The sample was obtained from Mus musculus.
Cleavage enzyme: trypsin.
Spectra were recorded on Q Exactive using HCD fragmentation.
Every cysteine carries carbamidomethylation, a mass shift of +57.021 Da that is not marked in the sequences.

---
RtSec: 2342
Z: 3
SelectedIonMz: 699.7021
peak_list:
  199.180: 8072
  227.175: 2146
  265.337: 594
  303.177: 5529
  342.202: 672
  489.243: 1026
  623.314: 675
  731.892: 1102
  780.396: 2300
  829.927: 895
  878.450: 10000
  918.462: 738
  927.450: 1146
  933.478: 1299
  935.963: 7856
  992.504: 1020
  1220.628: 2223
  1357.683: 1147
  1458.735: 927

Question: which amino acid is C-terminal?
The residue is arginine (R).

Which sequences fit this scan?
IIDPVTTHSSITTK[+114.0429]ADQR
ID confidence: almost certain, 99%
Other candidates: -

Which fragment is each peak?
| m/z | ion |
|---|---|
| 199.180 | a2 |
| 227.175 | b2 |
| 303.177 | y2 |
| 342.202 | b3 |
| 489.243 | y4 |
| 623.314 | int. PVTTHS |
| 780.396 | y13^2 |
| 829.927 | y14^2 |
| 878.450 | y15^2 |
| 927.450 | y16-NH3^2 |
| 933.478 | y7 |
| 935.963 | y16^2 |
| 992.504 | y17^2 |
| 1220.628 | y10 |
| 1357.683 | y11 |
| 1458.735 | y12 |

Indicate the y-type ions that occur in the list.
y2, y4, y7, y10, y11, y12, y13, y14, y15, y16 and y17.